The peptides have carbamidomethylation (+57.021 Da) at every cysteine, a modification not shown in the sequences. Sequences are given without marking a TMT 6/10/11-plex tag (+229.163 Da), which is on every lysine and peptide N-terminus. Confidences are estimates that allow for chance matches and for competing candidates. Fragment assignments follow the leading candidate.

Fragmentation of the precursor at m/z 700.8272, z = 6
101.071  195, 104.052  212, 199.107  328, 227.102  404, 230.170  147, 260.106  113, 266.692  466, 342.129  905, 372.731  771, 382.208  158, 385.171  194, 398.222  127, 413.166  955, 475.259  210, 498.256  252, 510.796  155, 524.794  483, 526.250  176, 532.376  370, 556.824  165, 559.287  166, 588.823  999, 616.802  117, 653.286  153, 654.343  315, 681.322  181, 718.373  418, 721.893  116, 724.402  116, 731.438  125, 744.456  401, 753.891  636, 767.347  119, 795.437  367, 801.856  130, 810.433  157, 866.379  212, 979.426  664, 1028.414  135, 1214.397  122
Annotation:
m/z 532.376: y2 +KR
m/z 266.692: y2 2+
m/z 744.456: y4 +PD
m/z 372.731: y4 2+
m/z 559.287: y7 2+ +EED
m/z 616.802: y8 2+ +D
m/z 681.322: y9 2+ +E
m/z 767.347: y11 2+ +GD
m/z 1028.414: y15 2+
m/z 724.402: b4
m/z 795.437: b5 +A
m/z 398.222: b5 2+
m/z 475.259: b7 2+ +PG
m/z 524.794: b8 2+ +V
m/z 588.823: b9 2+ +Q
m/z 654.343: b10 2+ +M
m/z 718.373: b11 2+ +Q
m/z 753.891: b12 2+ +A
m/z 810.433: b13 2+ +I
m/z 801.856: y12-H3PO4 2+
m/z 866.379: y13-H3PO4 2+
m/z 979.426: y15-H3PO4 2+
m/z 731.438: b5-CH4SO
m/z 199.107: internal-PE-CO
m/z 227.102: internal-PE
m/z 260.106: internal-QM
m/z 342.129: internal-PED
m/z 382.208: internal-PGVQ
m/z 413.166: internal-PEDA
m/z 526.250: internal-PEDAI
m/z 101.071: immonium Q
m/z 104.052: immonium M
m/z 230.170: tag ion
Assignment: M(ox)LPHAPGVQMQAIPEDAIPEES(ph)GDEDEEDPDKR
How sure: near certain, 99%
Alternative assignments: none found
Modifications: oxidation on M1 and phosphorylation on S22 | Chemical formula: C168[13C]8H278N43[15N]2O67PS2 | Calculated monoisotopic mass: 4198.9118 Da | Mass error: +1.8 ppm | Share of listed intensity explained: 91% | Backbone bonds with an ion: 16 of 32 | Source protein: Histone deacetylase 1 (Hdac1, Q4QQW4) | Protein positions: 372-404 | Organism: Rattus norvegicus | Observed mass: 4198.920 Da

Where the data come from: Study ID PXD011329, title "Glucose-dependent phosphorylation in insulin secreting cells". This one is from Rattus norvegicus. RIPA lysis, TCEP reduction, iodoacetamide alkylation, methanol/chloroform precipitation, trypsin/LysC digestion, TMT10plex labelling and pooling, TiO2 phosphopeptide enrichment; nano RP-LC MS/MS on an LTQ Orbitrap Elite with C18 PepMap columns. Sample details: strain: INS-1E; material: cell lysate; medium: Krebs-Ringer bicarbonate HEPES buffer; extract: TiO2 phosphopeptide-enriched; multiplexed conditions: high glucose 16.7 mM and low glucose 2.5 mM at 5, 30 and 60 min. Proteolysis was carried out with trypsin. Spectrometer: LTQ Orbitrap Elite.